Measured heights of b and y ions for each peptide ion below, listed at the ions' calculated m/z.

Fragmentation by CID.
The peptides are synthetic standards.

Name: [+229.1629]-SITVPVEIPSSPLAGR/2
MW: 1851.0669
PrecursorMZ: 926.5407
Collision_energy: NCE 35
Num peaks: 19
317.20 6 b1
430.29 9 b2
513.31 15 y5
513.78 3 y10^2
531.33 28 b3
600.35 1 y6
630.40 35 b4
687.38 1 y7
784.43 22 y8
826.52 3 b6
897.52 17 y9
955.57 11 b7
1026.56 5 y10
1068.65 11 b8
1125.63 2 y11
1222.68 100 y12
1321.75 9 y13
1422.80 10 y14
1535.88 2 y15

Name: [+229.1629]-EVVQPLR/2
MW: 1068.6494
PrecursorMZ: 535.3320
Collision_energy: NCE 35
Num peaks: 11
175.12 20 y1
359.21 24 b1
385.26 11 y3
458.28 25 b2
513.31 10 y4
557.35 34 b3
612.38 18 y5
685.41 100 b4
711.45 32 y6
782.46 8 b5
895.55 34 b6

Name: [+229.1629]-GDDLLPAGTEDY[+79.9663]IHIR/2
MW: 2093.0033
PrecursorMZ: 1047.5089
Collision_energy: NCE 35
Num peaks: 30
402.22 18 b2
425.26 4 y3
517.25 63 b3
538.35 2 y4
630.33 37 b4
676.31 2 y11^2
743.41 96 b5
781.38 35 y5
840.47 3 b6
896.40 10 y6
903.91 3 b14^2
911.50 14 b7
960.45 4 b15^2
968.53 7 b8
1025.45 6 y7
1069.57 3 b9
1126.49 5 y8
1183.51 16 y9
1198.62 5 b10
1254.55 15 y10
1313.64 24 b11
1351.60 100 y11
1464.69 7 y12
1556.67 2 b12
1577.77 29 y13
1669.76 3 b13
1692.80 13 y14
1806.81 1 b14
1807.83 1 y15
1919.90 5 b15

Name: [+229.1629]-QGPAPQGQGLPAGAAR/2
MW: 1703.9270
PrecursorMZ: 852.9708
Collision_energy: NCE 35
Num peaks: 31
317.19 1 y3
358.23 41 b1
374.21 7 y4
415.25 30 b2
445.25 3 y5
512.30 7 b3
513.28 1 y11^2
542.30 62 y6
561.80 12 y12^2
583.34 57 b4
655.39 9 y7
674.36 5 y15^2
680.39 2 b5
712.41 27 y8
808.45 30 b6
840.47 3 y9
865.47 5 b7
897.49 37 y10
993.53 21 b8
1025.55 4 y11
1050.55 18 b9
1122.60 100 y12
1163.64 75 b10
1193.64 5 y13
1260.69 1 b11
1290.69 38 y14
1331.73 11 b12
1347.71 81 y15
1388.75 2 b13
1459.79 10 b14
1530.82 12 b15

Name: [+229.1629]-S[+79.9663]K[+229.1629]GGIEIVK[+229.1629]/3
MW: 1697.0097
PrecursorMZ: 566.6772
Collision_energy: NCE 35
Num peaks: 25
188.64 3 y1^2
294.72 1 y3^2
359.24 2 y4^2
376.28 63 y1
377.72 20 b2^2
397.17 16 b1
406.23 29 b3^2
415.78 2 y5^2
434.74 58 b4^2
444.29 1 y6^2
472.80 6 y7^2
475.34 79 y2
491.28 100 b5^2
555.80 56 b6^2
588.43 75 y3
612.34 82 b7^2
651.43 76 y8^2
661.88 23 b8^2
717.47 89 y4
830.55 17 y5
868.47 1 b4
887.58 16 y6
944.60 13 y7
981.55 1 b5
1223.68 1 b7

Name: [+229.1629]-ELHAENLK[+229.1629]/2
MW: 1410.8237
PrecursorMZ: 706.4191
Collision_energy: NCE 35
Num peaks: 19
359.21 70 b1
376.28 43 y1
402.24 4 y5^2
462.24 4 b6^2
470.77 15 y6^2
472.30 59 b2
489.36 21 y2
518.78 2 b7^2
527.32 7 y7^2
603.40 52 y3
609.36 59 b3
680.39 34 b4
732.45 48 y4
803.48 100 y5
809.44 36 b5
923.48 26 b6
940.54 79 y6
1036.56 25 b7
1053.63 42 y7

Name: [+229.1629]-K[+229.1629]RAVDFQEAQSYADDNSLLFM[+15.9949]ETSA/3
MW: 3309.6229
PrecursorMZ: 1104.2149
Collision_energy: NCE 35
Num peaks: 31
457.32 1 b4^2
514.83 17 b5^2
554.21 2 y5
652.40 3 b7^2
701.28 5 y6
716.92 8 b8^2
752.44 10 b9^2
814.37 3 y7
816.47 24 b10^2
859.98 9 b11^2
913.63 1 b4
927.45 5 y8
941.51 13 b12^2
977.03 24 b13^2
1028.66 9 b5
1034.55 50 b14^2
1092.06 12 b15^2
1128.52 2 y10
1149.08 7 b16^2
1192.60 11 b17^2
1243.55 1 y11
1305.68 100 b19^2
1358.58 1 y12
1379.22 48 b20^2
1429.62 3 y13
1452.73 14 b21^2
1517.26 4 b22^2
1567.78 2 b23^2
1592.68 1 y14
1679.71 1 y15
1878.81 1 y17

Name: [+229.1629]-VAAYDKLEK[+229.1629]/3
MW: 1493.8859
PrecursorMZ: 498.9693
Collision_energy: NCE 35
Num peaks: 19
309.70 11 y3^2
329.24 6 b1
373.75 40 y4^2
376.28 72 y1
400.28 20 b2
431.27 7 y5^2
439.25 5 b6^2
471.31 42 b3
505.32 100 y2
512.80 2 y6^2
548.32 2 y7^2
560.32 13 b8^2
583.83 4 y8^2
618.40 99 y3
634.38 47 b4
746.50 2 y4
749.40 78 b5
861.52 2 y5
877.50 22 b6

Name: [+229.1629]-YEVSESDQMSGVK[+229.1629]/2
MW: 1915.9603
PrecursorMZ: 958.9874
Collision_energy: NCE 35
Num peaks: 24
376.28 30 y1
393.23 15 b1
475.34 7 y2
522.28 54 b2
532.37 16 y3
619.40 28 y4
621.34 31 b3
708.38 17 b4
750.44 18 y5
837.42 35 b5
878.50 66 y6
924.45 11 b6
993.52 11 y7
1039.48 100 b7
1080.56 37 y8
1167.54 19 b8
1209.60 14 y9
1296.63 42 y10
1298.58 15 b9
1385.61 9 b10
1395.70 21 y11
1442.63 9 b11
1524.74 14 y12
1541.70 19 b12

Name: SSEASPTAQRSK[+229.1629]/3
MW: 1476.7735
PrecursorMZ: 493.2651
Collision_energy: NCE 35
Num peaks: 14
175.07 6 b2
304.11 5 b3
310.21 3 y3^2
374.24 4 y4^2
375.15 10 b4
376.28 3 y1
409.76 5 y5^2
460.28 4 y6^2
462.18 17 b5
463.31 6 y2
508.81 100 y7^2
552.32 80 y8^2
587.84 81 y9^2
652.36 51 y10^2

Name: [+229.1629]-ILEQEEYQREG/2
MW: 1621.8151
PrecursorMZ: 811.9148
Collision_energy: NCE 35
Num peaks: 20
343.25 37 b1
361.18 5 y3
455.70 1 y7^2
456.34 31 b2
489.24 7 y4
584.25 3 y9^2
585.38 56 b3
652.30 59 y5
709.88 70 b9^2
713.44 34 b4
774.40 55 b10^2
781.35 52 y6
842.48 56 b5
910.39 17 y7
971.52 100 b6
1038.45 46 y8
1134.59 31 b7
1167.49 42 y9
1262.65 19 b8
1280.58 87 y10

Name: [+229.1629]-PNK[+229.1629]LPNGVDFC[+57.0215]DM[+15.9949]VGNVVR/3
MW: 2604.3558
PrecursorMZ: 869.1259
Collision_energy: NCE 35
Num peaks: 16
399.77 2 b3^2
456.31 3 b4^2
544.32 1 y5
561.86 3 b6^2
590.37 2 b7^2
639.90 4 b8^2
697.41 9 b9^2
770.95 1 b10^2
790.42 3 y7
847.88 100 y15^2
850.96 3 b11^2
908.48 10 b12^2
911.61 2 b4
1031.53 1 b14^2
1212.55 3 y10
1216.13 1 b18^2